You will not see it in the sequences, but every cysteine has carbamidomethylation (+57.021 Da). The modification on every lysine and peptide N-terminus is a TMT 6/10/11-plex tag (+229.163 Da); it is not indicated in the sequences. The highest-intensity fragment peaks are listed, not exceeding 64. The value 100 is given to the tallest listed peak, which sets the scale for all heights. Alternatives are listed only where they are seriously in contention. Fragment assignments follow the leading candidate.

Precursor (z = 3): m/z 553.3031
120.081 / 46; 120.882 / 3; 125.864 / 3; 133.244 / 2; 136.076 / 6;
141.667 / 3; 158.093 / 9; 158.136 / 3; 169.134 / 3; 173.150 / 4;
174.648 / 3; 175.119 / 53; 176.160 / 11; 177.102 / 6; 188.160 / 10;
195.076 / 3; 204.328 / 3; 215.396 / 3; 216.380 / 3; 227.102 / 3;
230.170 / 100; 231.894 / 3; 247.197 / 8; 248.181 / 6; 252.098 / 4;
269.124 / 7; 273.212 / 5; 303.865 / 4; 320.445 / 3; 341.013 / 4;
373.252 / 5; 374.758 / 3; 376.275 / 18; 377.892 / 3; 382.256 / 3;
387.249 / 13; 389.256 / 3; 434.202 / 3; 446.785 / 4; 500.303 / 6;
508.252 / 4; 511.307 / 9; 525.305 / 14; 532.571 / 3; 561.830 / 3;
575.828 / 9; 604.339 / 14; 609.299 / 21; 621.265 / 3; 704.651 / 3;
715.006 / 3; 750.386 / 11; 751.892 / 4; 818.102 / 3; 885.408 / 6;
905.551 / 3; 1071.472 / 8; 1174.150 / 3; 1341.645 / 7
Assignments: 120.081 = F immonium, 158.093 = y1-NH3, 175.119 = y1, 230.170 = intact tag, 387.249 = b3²⁺, 434.202 = y3-NH3, 508.252 = y4, 525.305 = b5²⁺, 575.828 = b6²⁺, 604.339 = b7²⁺, 609.299 = y5, 885.408 = y7, 1071.472 = y9
Sequence: KGEFETGFER (98%)
PTMs: only the fixed ones | Molecular formula: C69[13C]8H118N16[15N]2O22 | Mass error: -0.1 ppm | Cleavages seen: 6 of 9 | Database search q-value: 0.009 | Measured neutral mass: 1656.887 Da | Residues whose order the peaks leave open: G2-E3, F4-E5, F8-E9

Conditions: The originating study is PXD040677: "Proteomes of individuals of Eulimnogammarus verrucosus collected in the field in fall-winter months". Recorded for this sample: organism: Eulimnogammarus verrucosus; material: whole body; setting: lake littoral, field collected. Peptides were generated by digestion with trypsin. These spectra were measured on Q Exactive HF. Where isotope peaks gave a fragment's charge, it was converted to its singly charged m/z.